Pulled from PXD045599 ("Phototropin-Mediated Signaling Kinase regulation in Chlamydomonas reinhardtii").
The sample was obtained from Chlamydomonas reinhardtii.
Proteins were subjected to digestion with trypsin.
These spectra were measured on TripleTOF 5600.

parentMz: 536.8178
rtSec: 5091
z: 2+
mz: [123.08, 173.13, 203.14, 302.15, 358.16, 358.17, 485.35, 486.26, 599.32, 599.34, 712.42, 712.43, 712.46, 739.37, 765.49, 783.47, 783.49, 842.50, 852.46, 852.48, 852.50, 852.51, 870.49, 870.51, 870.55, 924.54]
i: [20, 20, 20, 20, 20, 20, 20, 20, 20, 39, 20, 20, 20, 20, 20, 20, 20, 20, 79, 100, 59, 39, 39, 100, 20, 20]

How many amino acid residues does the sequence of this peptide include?
10 amino acid residues.

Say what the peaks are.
{"b(8)-H2O": 852.48, "b(5)": 599.34, "b(8)": 870.49, "int LED": 358.16, "b(4)": 486.26, "b(6)": 712.43, "b(7)": 783.47, "a(8)": 842.50}

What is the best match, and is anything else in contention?
1. KLEDLLASIA (confidence 99%)

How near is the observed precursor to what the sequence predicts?
A theoretical m/z of 536.8161 puts the error at +3.2 ppm.

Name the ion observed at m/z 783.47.
The identity of the m/z 783.47 peak is b(7): the first 7 residues (KLEDLLA), charge 1+.

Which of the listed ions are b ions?
b4, b5, b6, b7 and b8.